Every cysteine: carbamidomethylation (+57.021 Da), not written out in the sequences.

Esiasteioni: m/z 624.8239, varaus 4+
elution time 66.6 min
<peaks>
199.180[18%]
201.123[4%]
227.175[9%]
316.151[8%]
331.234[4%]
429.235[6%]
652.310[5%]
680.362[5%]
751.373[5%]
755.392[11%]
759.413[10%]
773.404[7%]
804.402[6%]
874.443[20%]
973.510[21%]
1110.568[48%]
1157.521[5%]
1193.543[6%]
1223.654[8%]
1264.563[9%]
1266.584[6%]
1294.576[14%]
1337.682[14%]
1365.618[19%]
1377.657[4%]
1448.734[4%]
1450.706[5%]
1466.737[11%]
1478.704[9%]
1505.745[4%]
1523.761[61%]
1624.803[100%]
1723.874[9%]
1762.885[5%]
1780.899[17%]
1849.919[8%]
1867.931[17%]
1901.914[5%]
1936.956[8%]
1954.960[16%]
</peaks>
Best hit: LLSDLSSGVTGENIHVDSGFHAIK (0.99)
Mass error: +0.4 ppm
Intensity explained: 83%
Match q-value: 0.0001
Peptide ends: one end was not made by the enzyme
Residues the ladder does not order: S3-D4, S18-H21, A22-K24
Ions assigned:
<peaks>
199.180[18%] = a2
201.123[4%] = int(LS)
227.175[9%] = b2
316.151[8%] = int(LSD)
331.234[4%] = y3
429.235[6%] = b4
652.310[5%] = ?
680.362[5%] = ?
751.373[5%] = ?
755.392[11%] = b8-H2O
759.413[10%] = y7
773.404[7%] = b8
804.402[6%] = y15-NH3 2+
874.443[20%] = y8
973.510[21%] = b10
1110.568[48%] = y10
1157.521[5%] = ?
1193.543[6%] = ?
1223.654[8%] = y11
1264.563[9%] = ?
1266.584[6%] = ?
1294.576[14%] = ?
1337.682[14%] = y12
1365.618[19%] = ?
1377.657[4%] = ?
1448.734[4%] = y13-H2O
1450.706[5%] = ?
1466.737[11%] = y13
1478.704[9%] = ?
1505.745[4%] = b15-H2O
1523.761[61%] = b15
1624.803[100%] = y15
1723.874[9%] = y16
1762.885[5%] = y17-H2O
1780.899[17%] = y17
1849.919[8%] = y18-H2O
1867.931[17%] = y18
1901.914[5%] = ?
1936.956[8%] = y19-H2O
1954.960[16%] = y19
</peaks>

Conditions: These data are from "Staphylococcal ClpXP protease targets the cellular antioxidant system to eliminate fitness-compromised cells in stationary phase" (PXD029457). This sample is of Staphylococcus aureus origin. The protease used was trypsin. The instrument used was Orbitrap Fusion Lumos.